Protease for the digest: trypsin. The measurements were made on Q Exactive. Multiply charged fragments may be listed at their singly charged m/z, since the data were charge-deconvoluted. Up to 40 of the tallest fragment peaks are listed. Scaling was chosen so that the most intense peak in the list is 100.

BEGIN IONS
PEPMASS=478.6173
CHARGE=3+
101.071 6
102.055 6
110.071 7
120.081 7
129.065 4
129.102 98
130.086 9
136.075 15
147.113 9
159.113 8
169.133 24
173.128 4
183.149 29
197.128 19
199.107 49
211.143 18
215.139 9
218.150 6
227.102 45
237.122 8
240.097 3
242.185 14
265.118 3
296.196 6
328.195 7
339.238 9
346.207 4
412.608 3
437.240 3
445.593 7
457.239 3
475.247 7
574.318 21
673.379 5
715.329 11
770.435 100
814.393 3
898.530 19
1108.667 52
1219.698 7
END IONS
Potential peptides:
  VPEPLKPVVEQAK (prob. 99%)
Formula: C66H112N16O19 | Cleavages seen: 11 of 12 | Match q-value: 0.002 | Residues the ladder does not order: P4-L5
Identified fragments:
147.11,y1 +K
218.15,y2 +A
346.21,y3 +Q
475.25,y4 +E
574.32,y5 +V
673.38,y6 +V
770.44,y7 +P
898.53,y8 +K
1108.67,y10 +PL
445.59,y12+++ +PE
197.13,b2 +VP
129.10,y1-H2O
130.09,y1-NH3
457.24,y4-H2O
328.20,y6-H2O++
1219.70,y11-H2O
169.13,a2
183.15,int PL-CO
199.11,int PE-CO
211.14,int PL
227.10,int PE
242.19,int LK
296.20,int PVV
339.24,int PLK
437.24,int PEPL
101.07,imm. Q
102.06,imm. E